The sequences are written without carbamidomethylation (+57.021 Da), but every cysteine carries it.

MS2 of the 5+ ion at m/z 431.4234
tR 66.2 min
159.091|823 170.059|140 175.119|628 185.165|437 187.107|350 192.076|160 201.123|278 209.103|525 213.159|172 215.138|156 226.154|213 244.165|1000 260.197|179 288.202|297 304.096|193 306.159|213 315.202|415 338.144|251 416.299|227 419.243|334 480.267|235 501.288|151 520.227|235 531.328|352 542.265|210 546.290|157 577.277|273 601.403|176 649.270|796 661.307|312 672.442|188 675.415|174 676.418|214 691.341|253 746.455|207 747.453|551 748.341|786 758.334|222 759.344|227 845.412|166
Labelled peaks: 244.165 -> y2 +PK; 315.202 -> y3 +A; 209.103 -> b2 +AH; 338.144 -> b3 +E; 577.277 -> b10^2; 226.154 -> y2-H2O; 691.341 -> b6-NH3; 159.091 -> imm(W)
ID: AHELKEHNGHITGIDWAPK, 90%
Modified residues: none; Molecular formula: C96H145N29O28; Calculated mass: 2152.0814 Da; Precursor mass error: -0.4 ppm; Intensity explained: 29%; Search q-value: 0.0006; Neutral mass: 2152.081 Da

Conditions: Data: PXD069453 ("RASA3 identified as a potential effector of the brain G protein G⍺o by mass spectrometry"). Sample organism: Mus musculus. Sample details: material: whole brain lysate immunoprecipitate; treatment: anti-Gαo IP, GDP; dose: 100 µM nucleotide; extract: gel plug in-gel tryptic digest. Protease for the digest: trypsin. Instrument: Q Exactive Plus, HCD.